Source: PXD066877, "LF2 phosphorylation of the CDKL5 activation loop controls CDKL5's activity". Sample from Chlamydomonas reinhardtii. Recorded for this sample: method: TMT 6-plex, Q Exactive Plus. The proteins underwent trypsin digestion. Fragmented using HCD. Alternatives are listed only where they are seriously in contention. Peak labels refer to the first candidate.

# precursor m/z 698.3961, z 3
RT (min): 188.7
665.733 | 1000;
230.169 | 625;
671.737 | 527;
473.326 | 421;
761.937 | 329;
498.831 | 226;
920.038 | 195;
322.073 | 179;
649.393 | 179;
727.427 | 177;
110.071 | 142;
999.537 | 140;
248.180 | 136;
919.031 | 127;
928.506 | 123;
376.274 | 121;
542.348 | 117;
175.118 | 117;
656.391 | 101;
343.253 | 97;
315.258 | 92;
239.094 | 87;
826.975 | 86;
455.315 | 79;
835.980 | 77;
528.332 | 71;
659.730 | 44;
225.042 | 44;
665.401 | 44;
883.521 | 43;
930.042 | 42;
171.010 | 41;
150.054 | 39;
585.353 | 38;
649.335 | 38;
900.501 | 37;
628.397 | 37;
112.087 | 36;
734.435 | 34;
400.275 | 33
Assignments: [(665.733, "parent-98^3+"), (230.169, "whole tag"), (473.326, "y(2)"), (761.937, "b(14)-98^2+"), (498.831, "y(5)-98^2+"), (727.427, "b(7)"), (999.537, "b(11)"), (928.506, "b(10)"), (376.274, "y(1)"), (542.348, "y(3)-98"), (656.391, "b(6)"), (343.253, "b(1)"), (315.258, "a(1)"), (826.975, "y(15)-98^2+"), (455.315, "y(2)-18"), (528.332, "b(4)"), (585.353, "b(5)"), (900.501, "a(10)"), (628.397, "a(6)"), (734.435, "y(12)-98^2+"), (400.275, "b(2)")]
Candidates:
1) [TMT6plex]-IGGAGAAGGSAPK[TMT6plex]S[Phospho]PK[TMT6plex] (high, 99%)
Chemical formula: C80[13C]12H157N21[15N]3O28P; Theoretical neutral mass: 2092.1650 Da; Error: +0.7 ppm; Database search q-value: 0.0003; Protein match: Phototropin (PHOT, Q8LPD9); Neutral mass: 2092.166 Da; Stretches of unproven order: G3-A4, G8-S10, P12-S14